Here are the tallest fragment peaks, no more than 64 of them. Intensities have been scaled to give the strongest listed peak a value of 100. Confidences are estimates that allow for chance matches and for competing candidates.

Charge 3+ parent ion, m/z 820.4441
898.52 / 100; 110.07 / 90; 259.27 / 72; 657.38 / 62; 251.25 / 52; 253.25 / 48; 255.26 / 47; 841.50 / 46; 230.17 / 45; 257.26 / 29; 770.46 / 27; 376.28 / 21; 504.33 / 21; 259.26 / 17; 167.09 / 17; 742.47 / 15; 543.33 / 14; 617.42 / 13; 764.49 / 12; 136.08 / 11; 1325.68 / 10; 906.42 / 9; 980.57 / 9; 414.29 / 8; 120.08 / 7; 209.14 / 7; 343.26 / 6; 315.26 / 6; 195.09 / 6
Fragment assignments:
376.28  y_1
504.33  y_2
617.42  y_3
764.49  y_4
980.57  y_6
1325.68  y_9
343.26  b_1
414.29  b_2
543.33  b_3
657.38  b_4
770.46  b_5
841.50  b_6
898.52  b_7
315.26  a_1
742.47  a_5
167.09  int GH-CO
195.09  int GH
110.07  H immonium
120.08  F immonium
230.17  tag ion
Peptide call: [+229.1629]-LAENIAGHVC[+57.0215]NASEFLQK[+229.1629] - firm
PTMs: a TMT 6/10/11-plex tag on the N-terminus, carbamidomethylation on C10 and a TMT 6/10/11-plex tag on K18
Formula: C102[13C]8H177N27[15N]2O32S
Calculated monoisotopic mass: 2458.3044 Da
Precursor error: +2.5 ppm
Intensity explained: 65%
Bonds covered: 13 of 17
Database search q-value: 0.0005
Protein's organism: Mytilus galloprovincialis
Order not shown by the fragments: H8-V9, C10-A12, S13-E14

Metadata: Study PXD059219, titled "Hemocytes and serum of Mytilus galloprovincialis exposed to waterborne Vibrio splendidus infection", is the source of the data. Sample species: Mytilus galloprovincialis. Sample details: run type: fraction series; material: hemocytes; tmt mix: 5 control and 5 Vibrio splendidus infected pools; fraction: high pH fraction 6. Proteolysis: trypsin. Instrument used: LTQ Orbitrap Elite.